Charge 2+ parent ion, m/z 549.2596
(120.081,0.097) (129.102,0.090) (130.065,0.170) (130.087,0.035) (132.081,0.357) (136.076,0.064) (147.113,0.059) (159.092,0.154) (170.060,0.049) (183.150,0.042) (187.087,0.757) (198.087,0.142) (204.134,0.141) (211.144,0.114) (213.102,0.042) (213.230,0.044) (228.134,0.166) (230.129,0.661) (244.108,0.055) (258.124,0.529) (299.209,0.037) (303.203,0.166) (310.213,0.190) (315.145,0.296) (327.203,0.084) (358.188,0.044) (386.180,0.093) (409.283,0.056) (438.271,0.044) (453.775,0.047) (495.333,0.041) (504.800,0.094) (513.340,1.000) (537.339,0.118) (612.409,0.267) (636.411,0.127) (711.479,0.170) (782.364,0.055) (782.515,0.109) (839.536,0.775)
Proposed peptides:
#1 DSLGWMFNK 90%
Modified residues: none; Intensity explained: 6%; Bonds covered: 2 of 8; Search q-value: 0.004; From protein: Testican-1 (Spock1, Q62288); Location: 250-258; Organism: Mus musculus; Order taken from the database: D1-L3, G4-N8
Peak labels: 120.081 is immonium F, 129.102 is y1-18, 130.087 is y1-17, 147.113 is y1, 159.092 is immonium W, 782.364 is y6
Likely also present: AWGAVVPLVGK (2+), giving 204.134 is y2, 258.124 is b2, 303.203 is y3, 315.145 is b3, 386.180 is b4, 513.340 is y5, 612.409 is y6, 711.479 is y7, 782.515 is y8, 839.536 is y9

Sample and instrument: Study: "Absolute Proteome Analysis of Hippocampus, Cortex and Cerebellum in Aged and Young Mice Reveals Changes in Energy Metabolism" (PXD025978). Sample origin: Mus musculus. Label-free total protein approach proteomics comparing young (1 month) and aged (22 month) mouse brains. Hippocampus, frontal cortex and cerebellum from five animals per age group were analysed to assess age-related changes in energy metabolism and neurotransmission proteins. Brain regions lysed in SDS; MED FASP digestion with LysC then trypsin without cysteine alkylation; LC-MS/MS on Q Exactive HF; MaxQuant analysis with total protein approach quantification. Experimental condition: strain: C57BL/10J; extract: SDS lysate, MED FASP LysC and trypsin digest. The digestion used trypsin. Instrument = Q Exactive HF; fragmentation = HCD.